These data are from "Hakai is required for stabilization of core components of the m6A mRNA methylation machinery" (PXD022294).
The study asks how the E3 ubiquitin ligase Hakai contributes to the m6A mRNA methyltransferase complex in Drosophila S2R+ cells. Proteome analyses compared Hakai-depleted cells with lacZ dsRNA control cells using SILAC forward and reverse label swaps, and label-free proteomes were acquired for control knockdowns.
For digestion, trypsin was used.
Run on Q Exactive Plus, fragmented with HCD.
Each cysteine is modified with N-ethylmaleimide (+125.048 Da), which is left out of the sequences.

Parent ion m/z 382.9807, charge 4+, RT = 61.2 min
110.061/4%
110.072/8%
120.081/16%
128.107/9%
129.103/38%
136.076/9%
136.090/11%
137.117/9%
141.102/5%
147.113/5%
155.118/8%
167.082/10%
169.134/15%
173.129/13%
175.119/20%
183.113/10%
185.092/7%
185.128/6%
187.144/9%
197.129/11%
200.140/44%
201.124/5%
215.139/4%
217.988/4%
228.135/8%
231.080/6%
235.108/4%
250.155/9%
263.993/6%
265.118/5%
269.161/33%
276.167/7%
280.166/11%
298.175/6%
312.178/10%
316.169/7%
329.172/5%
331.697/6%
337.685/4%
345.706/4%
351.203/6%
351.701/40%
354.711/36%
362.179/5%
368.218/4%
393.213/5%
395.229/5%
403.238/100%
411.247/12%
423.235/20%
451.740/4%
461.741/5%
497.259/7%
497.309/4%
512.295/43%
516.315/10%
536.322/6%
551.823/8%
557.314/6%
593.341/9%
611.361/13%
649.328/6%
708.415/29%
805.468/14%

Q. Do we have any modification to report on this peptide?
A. No, none.

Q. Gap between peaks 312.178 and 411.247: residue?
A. With a residue mass of 99.068, valine (V) matches the gap of 99.069.

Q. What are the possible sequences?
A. {"NLAKPSLPPVTVHR": "firm"}

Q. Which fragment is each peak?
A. 110.072 -> immonium H, 167.082 -> internal-PS-H2O, 169.134 -> internal-PV-CO, 173.129 -> internal-SL-CO, 175.119 -> y1, 183.113 -> internal-SL-H2O, 185.092 -> internal-PS, 185.128 -> internal-LA, 197.129 -> internal-PV, 200.140 -> a2, 201.124 -> internal-SL, 228.135 -> b2, 269.161 -> y7^3, 280.166 -> internal-PSL-H2O, 298.175 -> internal-PSL, 312.178 -> y2, 345.706 -> y6-H2O^2, 354.711 -> y6^2, 368.218 -> y10^3, 395.229 -> internal-PSLP, 403.238 -> y7^2, 411.247 -> y3, 512.295 -> y4, 551.823 -> y10^2, 593.341 -> b6-H2O, 708.415 -> y6, 805.468 -> y7